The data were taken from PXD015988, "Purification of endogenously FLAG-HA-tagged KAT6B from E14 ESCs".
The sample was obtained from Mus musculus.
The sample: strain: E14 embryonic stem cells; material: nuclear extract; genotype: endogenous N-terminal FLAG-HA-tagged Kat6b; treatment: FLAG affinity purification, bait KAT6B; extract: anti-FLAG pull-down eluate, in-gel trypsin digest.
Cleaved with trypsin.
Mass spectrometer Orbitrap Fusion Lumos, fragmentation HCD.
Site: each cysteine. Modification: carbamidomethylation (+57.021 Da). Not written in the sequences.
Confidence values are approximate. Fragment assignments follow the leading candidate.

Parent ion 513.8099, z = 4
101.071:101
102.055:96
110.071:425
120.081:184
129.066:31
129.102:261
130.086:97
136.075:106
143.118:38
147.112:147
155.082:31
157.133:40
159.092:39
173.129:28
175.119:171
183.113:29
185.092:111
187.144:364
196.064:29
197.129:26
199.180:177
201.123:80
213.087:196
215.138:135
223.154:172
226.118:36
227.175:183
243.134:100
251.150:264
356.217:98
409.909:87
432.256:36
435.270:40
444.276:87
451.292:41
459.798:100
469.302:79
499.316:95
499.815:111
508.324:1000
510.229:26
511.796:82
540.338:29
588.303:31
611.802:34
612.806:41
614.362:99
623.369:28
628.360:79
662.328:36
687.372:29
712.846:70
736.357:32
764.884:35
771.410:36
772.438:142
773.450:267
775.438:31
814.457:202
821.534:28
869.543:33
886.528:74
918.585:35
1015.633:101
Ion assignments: immonium E 102.055 | y1-H2O 129.102 | y1-NH3 130.086 | y1 147.112 | a2 199.180 | b2 227.175 | internal LLE 356.217 | y11+++ 409.909 | b4-H2O 451.292 | y8++ 459.798 | b4 469.302 | y9-NH3++ 499.815 | y9++ 508.324 | y11++ 614.362 | y7 821.534 | y8 918.585 | y9 1015.633
Plausible peptides:
* ILLEIATAPDPPPRPKPVK (confidence 90%)
Mods: none | Monoisotopic mass: 2051.2143 Da | Explained intensity: 39% | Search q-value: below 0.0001 | Neutral mass: 2051.210 Da | Order not fixed by the main ion series: L3-E4, I5-A8, P9-D10, P13-V18